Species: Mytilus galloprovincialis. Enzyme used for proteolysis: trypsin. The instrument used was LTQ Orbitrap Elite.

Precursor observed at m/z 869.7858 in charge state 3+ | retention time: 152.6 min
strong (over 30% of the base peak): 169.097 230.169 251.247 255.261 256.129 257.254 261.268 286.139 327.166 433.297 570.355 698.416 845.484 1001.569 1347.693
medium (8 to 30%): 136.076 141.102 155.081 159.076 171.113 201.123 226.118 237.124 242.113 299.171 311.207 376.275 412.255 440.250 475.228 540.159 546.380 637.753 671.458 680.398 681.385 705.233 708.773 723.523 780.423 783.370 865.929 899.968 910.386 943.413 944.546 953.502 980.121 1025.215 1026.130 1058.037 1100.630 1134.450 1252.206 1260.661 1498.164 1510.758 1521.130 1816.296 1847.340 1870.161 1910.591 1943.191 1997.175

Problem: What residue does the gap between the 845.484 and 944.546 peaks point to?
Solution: Gap: 99.062 | Match: valine (V) | Residue mass: 99.068

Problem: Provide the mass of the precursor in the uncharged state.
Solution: The expression (m/z − 1.00728) × 3 evaluates to 2606.336 Da.

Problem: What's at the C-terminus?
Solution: K, lysine.

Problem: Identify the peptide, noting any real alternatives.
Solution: TGPAIGIDLGTTYSC[Carbamidomethyl]VGVFQHGK[TMT6plex] (confidence 99%)

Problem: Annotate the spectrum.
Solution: 376.275 -> y1 | 433.297 -> y2 | 570.355 -> y3 | 698.416 -> y4 | 845.484 -> y5 | 944.546 -> y6 | 1001.569 -> y7 | 1100.630 -> y8 | 1510.758 -> y11 | 159.076 -> b2 | 256.129 -> b3 | 327.166 -> b4 | 440.250 -> b5 | 1260.661 -> b13 | 1347.693 -> b14 | 681.385 -> y4-NH3 | 299.171 -> a4 | 412.255 -> a5 | 141.102 -> internal PA-CO | 155.081 -> internal GP | 169.097 -> internal PA | 171.113 -> internal IG | 226.118 -> internal GPA | 286.139 -> internal GID | 136.076 -> imm. Y | 230.169 -> tag ion

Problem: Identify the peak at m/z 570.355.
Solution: The peak at m/z 570.355 belongs to y3, i.e. the last 3 residues (HGK), charge 1+.

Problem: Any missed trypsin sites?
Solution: No, none.

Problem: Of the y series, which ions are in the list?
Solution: y1, y2, y3, y4, y5, y6, y7, y8 and y11.

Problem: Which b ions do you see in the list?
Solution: b2, b3, b4, b5, b13 and b14.